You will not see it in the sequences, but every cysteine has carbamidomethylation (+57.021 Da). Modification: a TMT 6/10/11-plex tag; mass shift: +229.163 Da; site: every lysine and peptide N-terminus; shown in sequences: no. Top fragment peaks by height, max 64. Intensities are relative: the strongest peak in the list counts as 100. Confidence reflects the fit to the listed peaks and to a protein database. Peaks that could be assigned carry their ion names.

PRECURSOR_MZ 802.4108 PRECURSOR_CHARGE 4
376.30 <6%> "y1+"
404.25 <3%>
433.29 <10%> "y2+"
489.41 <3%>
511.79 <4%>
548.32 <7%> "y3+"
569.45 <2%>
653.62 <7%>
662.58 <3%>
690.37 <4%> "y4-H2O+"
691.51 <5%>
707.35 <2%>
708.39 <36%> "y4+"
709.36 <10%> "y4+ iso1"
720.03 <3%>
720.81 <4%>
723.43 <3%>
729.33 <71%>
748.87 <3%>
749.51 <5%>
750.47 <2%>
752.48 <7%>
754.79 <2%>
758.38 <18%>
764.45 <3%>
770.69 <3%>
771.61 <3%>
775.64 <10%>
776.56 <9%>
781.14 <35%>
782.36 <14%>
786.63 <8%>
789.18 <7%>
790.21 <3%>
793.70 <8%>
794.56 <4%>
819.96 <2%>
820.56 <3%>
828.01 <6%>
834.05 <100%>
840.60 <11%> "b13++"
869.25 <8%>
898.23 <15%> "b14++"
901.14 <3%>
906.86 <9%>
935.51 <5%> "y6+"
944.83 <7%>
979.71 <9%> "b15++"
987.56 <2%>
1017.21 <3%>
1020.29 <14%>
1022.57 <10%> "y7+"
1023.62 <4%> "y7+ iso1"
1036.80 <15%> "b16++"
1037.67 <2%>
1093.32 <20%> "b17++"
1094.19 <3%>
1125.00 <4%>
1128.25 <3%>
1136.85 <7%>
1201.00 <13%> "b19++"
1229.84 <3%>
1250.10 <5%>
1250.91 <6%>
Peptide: AKTGGTYGEDLGADYNLSQVCDGK, 99%
Mods: only the fixed ones
Formula: C129[13C]12H223N32[15N]3O47S
Monoisotopic mass: 3205.6170 Da
Precursor error: -0.9 ppm
Intensity explained: 28%
From protein: Fatty acid synthase (Fasn, P12785)
Protein positions: 2442-2465
Species: Rattus norvegicus
Order not fixed by the main ion series: A1-A13

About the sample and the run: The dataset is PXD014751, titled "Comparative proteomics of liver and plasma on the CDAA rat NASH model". This sample is of Rattus norvegicus origin. Experimental condition: strain: Han Wistar (RjHan:WI); time: 12 weeks on diet; diet: CDAA and CSAA animals mixed in one TMT plex. Proteins were subjected to digestion with trypsin. Acquired on Orbitrap Fusion Lumos with CID. Expect fragment mass errors of up to 0.5 m/z.